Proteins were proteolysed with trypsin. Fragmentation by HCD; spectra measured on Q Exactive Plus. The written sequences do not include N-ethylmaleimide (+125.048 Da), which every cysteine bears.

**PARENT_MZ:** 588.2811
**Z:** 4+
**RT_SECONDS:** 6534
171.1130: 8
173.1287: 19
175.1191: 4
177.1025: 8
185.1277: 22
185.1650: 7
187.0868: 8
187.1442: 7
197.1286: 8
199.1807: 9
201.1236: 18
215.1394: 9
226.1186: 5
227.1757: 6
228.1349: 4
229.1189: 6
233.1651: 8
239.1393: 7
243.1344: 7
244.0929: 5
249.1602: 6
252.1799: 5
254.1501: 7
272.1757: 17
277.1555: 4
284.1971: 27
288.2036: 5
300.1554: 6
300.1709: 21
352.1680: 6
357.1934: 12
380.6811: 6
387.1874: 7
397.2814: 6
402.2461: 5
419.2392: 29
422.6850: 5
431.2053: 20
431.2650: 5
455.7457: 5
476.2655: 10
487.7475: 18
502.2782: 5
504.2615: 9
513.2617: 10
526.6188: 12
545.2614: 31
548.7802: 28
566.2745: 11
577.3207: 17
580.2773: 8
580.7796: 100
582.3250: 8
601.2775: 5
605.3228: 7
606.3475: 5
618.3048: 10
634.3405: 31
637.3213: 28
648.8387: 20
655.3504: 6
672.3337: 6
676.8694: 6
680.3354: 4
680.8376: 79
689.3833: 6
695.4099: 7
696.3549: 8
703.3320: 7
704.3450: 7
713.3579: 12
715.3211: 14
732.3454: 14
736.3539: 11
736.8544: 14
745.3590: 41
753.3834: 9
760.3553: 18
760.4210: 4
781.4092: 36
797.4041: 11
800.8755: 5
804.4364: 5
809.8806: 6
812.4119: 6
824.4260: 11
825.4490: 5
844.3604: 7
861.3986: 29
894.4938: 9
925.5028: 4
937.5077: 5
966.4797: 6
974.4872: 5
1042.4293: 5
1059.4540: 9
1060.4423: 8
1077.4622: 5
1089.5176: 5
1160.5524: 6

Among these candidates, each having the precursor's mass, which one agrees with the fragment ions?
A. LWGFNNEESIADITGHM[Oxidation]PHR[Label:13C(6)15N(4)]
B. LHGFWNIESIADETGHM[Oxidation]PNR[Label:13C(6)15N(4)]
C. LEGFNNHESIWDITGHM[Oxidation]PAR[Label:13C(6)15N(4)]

Candidate A.

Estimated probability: 99%
Fragment annotation: {"int SI-CO": 173.1287, "y1": 185.1277, "int IT-CO": 187.1442, "int IT-H2O": 197.1286, "int SI": 201.1236, "int IT": 215.1394, "int DI": 229.1189, "int NE": 244.0929, "a2": 272.1757, "int IAD": 300.1554, "b2": 300.1709, "y5++": 352.1680, "b3": 357.1934, "y6++": 380.6811, "int SIAD": 387.1874, "y3": 419.2392, "y7++": 431.2053, "y8-CH4SO++": 455.7457, "a4": 476.2655, "y8++": 487.7475, "y4-CH4SO": 502.2782, "b4": 504.2615, "y9-CH4SO++": 513.2617, "y9++": 545.2614, "y10-CH4SO++": 548.7802, "y4": 566.2745, "y10++": 580.7796, "b5-NH3": 601.2775, "y11-CH4SO++": 605.3228, "b5": 618.3048, "y11++": 637.3213, "y12-CH4SO++": 648.8387, "y12++": 680.8376, "y6-CH4SO": 696.3549, "y5": 703.3320, "y13-CH4SO++": 713.3579, "b6-NH3": 715.3211, "b6": 732.3454, "y13-H2O++": 736.3539, "y13-H2O++ M+1": 736.8544, "y13++": 745.3590, "y6": 760.3553, "y7-CH4SO": 797.4041, "y14-H2O++": 800.8755, "y14++": 809.8806, "b7-NH3": 844.3604, "y8": 974.4872, "b9-H2O": 1059.4540, "b9-NH3": 1060.4423, "b9": 1077.4622, "y9": 1089.5176, "y10": 1160.5524}